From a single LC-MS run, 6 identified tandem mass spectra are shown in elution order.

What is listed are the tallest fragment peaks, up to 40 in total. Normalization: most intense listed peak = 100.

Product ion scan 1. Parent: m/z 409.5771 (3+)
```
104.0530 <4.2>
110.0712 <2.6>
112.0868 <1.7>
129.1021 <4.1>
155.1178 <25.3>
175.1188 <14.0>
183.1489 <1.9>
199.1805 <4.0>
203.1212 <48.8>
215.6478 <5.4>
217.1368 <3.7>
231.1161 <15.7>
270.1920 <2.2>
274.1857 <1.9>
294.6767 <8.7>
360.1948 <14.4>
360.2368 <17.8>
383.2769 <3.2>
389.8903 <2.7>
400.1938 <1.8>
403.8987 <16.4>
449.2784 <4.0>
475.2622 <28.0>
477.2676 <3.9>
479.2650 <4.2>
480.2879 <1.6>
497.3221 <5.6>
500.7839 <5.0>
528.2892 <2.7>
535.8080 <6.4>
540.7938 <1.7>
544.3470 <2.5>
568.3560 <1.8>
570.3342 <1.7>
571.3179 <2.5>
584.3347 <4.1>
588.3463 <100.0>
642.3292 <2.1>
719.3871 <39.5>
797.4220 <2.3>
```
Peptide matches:
1) RILNANDRVR (confidence 90%)
Chemical formula: C50H91N21O15 | Precursor mass error: +7.4 ppm | Protein: Large ribosomal subunit assembly factor BipA (bipA, B2UQ24) | Organism: Akkermansia muciniphila | Order not fixed by the main ion series: N6-D7
Peak identities:
- 175.12: y1
- 274.19: y2
- 215.65: y3²⁺
- 479.27: y8²⁺
- 535.81: y9²⁺
- 270.19: b2
- 383.28: b3
- 497.32: b4
- 568.36: b5
- 797.42: b7
- 477.27: b8²⁺
- 528.29: y4-NH3
- 642.33: y5-NH3
- 480.29: b4-NH3
- 403.90: prec-NH3³⁺
- 112.09: immonium R-NH3
Looks chimeric with: VMLDGKR [z=2] - b2 231.12, y3 360.24, y4 475.26, y5 588.35, y6 719.39

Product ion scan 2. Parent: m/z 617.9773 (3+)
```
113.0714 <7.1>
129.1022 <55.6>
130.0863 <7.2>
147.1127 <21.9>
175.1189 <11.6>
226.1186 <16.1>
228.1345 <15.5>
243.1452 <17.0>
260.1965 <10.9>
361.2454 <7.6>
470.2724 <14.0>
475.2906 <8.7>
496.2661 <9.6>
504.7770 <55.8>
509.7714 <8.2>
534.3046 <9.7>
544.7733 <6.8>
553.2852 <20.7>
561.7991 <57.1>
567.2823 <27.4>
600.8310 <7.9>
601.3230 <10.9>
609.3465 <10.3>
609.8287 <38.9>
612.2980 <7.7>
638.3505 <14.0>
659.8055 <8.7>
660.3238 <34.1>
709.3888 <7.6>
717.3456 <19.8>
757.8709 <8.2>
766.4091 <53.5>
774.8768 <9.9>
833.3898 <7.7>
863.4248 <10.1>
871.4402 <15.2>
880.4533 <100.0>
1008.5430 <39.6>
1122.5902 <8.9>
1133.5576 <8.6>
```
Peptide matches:
1) FREASQARENEPVYR (confidence 90%)
Chemical formula: C79H122N26O26 | Precursor mass error: +4.2 ppm | Protein: Multifunctional fusion protein (msrB, B2UQK3) | Organism: Akkermansia muciniphila | Order not fixed by the main ion series: F1-R2, E3-Q6, A7-E11, P12-V13
Peak identities:
- 175.12: y1
- 534.30: y4
- 1133.56: y9
- 567.28: y9²⁺
- 774.88: y13²⁺
- 659.81: b11²⁺
- 757.87: b13²⁺
- 612.30: prec-NH3³⁺

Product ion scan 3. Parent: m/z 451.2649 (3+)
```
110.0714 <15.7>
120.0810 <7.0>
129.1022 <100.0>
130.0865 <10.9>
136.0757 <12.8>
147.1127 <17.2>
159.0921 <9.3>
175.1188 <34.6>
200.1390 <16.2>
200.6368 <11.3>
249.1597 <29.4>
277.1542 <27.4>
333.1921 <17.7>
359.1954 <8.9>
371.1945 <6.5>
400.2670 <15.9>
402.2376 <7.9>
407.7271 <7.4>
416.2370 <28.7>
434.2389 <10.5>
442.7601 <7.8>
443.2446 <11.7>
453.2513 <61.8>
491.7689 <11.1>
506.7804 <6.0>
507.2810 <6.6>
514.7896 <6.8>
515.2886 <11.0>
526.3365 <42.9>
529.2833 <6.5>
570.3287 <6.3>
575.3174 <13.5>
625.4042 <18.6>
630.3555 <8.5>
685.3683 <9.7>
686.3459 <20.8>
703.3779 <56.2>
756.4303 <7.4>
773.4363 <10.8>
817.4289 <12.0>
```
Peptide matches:
1) KQLPEGALDPKR (confidence 90%)
Chemical formula: C59H102N18O18 | Precursor mass error: +8.1 ppm | Protein: Signal recognition particle protein (ffh, B2UPS9) | Organism: Akkermansia muciniphila | Order not fixed by the main ion series: K1-L3, G6-L8, P10-K11
Peak identities:
- 175.12: y1
- 400.27: y3
- 200.64: y3²⁺
- 515.29: y4
- 756.43: y7
- 443.24: y8²⁺
- 491.77: y9²⁺
- 434.24: y8-H2O²⁺
- 120.08: b2-H2O²⁺

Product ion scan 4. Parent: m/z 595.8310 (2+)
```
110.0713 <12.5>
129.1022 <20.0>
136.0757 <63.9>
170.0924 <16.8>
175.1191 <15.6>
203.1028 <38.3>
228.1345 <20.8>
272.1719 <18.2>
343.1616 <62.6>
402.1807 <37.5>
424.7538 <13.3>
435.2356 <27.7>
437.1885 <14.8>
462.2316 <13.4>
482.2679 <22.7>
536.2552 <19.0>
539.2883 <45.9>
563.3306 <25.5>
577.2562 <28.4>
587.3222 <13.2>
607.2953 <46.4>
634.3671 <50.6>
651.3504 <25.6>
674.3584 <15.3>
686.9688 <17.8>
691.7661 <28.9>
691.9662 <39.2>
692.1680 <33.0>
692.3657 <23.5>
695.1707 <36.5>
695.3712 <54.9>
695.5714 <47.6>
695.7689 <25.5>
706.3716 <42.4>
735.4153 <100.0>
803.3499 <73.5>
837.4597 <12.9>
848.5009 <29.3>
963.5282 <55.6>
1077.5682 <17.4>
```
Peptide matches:
1) LNDLTAKYPR (confidence 99%)
Chemical formula: C53H87N15O16 | Precursor mass error: +1.6 ppm | Protein: Alpha-glucan phosphorylase (Amuc_0235, B2UMC9) | Organism: Akkermansia muciniphila | Order not fixed by the main ion series: none
Peak identities:
- 175.12: y1
- 272.17: y2
- 435.24: y3
- 563.33: y4
- 634.37: y5
- 735.42: y6
- 848.50: y7
- 424.75: y7²⁺
- 963.53: y8
- 482.27: y8²⁺
- 1077.57: y9
- 539.29: y9²⁺
- 228.13: b2
- 343.16: b3
- 587.32: prec-NH3²⁺
- 136.08: immonium Y
Looks chimeric with: NGGHAVAVYNPEDETGR [z=3] - b5 437.19, y4 462.23, b6 536.26, y5 577.26, b7 607.30, y7 803.35

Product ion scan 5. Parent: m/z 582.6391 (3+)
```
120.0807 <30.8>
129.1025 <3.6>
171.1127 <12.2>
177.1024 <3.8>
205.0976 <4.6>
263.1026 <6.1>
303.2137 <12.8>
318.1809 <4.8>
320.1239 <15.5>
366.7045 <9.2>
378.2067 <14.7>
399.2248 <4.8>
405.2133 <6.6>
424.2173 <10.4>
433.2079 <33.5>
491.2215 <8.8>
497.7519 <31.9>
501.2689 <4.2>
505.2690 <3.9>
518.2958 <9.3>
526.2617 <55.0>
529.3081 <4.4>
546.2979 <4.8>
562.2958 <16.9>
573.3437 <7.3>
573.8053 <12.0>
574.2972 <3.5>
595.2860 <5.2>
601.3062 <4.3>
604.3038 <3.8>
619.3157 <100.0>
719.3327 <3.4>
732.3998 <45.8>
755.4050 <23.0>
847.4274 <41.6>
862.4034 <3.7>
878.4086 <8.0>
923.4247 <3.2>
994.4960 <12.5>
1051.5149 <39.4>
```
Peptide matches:
1) AIDHSAPWLPEEKPR (confidence 90%)
Chemical formula: C79H120N22O23 | Precursor mass error: +3.3 ppm | Protein: Queuine tRNA-ribosyltransferase (tgt, B2UMR2) | Organism: Akkermansia muciniphila | Order not fixed by the main ion series: A1-A6, P7-W8, P10-E11, E12-R15
Peak identities:
- 529.31: y4
- 755.41: y6
- 378.21: y6²⁺
- 595.29: b6
- 878.41: b8
Looks chimeric with: IGFDLGGSDRK [z=2] - b2 171.11, y2 303.21, b3 318.18, b4 433.21, y5 562.30, y6 619.32, y7 732.40, y8 847.43, y9 994.50, y10 1051.51

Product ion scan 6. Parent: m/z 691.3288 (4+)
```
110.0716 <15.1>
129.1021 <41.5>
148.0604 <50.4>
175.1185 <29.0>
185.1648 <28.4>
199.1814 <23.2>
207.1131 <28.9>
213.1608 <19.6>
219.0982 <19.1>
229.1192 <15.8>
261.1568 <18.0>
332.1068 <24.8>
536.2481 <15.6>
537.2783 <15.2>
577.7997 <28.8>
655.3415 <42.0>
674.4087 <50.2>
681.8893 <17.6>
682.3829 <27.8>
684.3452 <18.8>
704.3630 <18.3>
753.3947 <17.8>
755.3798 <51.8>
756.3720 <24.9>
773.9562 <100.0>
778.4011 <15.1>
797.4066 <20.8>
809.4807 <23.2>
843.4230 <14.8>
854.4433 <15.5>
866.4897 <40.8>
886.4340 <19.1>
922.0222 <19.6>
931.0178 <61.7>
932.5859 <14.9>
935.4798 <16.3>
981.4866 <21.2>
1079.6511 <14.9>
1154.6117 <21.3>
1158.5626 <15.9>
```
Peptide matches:
1) AASVHAFAPEPETHAPASQSTLDIDAE (confidence 90%)
Chemical formula: C119H180N32O44 | Precursor mass error: +1.1 ppm | Protein: Polymer-forming cytoskeletal protein (Amuc_1454, B2UL03) | Organism: Akkermansia muciniphila | Order not fixed by the main ion series: A1-A6, P9-E10, P11-S18, Q19-D23, I24-D25
Peak identities:
- 148.06: y1
- 219.10: y2
- 537.28: b6
- 684.35: b7
- 755.38: b8
- 981.49: b10
- 886.43: b18²⁺
- 1158.56: b23²⁺
- 536.25: int PETHA
- 110.07: immonium H

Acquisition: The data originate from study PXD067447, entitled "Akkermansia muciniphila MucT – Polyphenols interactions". The sample comes from Akkermansia muciniphila ATCC BAA-835. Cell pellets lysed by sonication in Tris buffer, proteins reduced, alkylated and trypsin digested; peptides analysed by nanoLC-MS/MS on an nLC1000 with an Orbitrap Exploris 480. Sample details: strain: MucT (ATCC BAA-835); material: cells; medium: basal medium; treatment: vehicle control; time: 12 h. Proteins were cut into peptides with trypsin. Which instrument and fragmentation? Orbitrap Exploris 480 and HCD.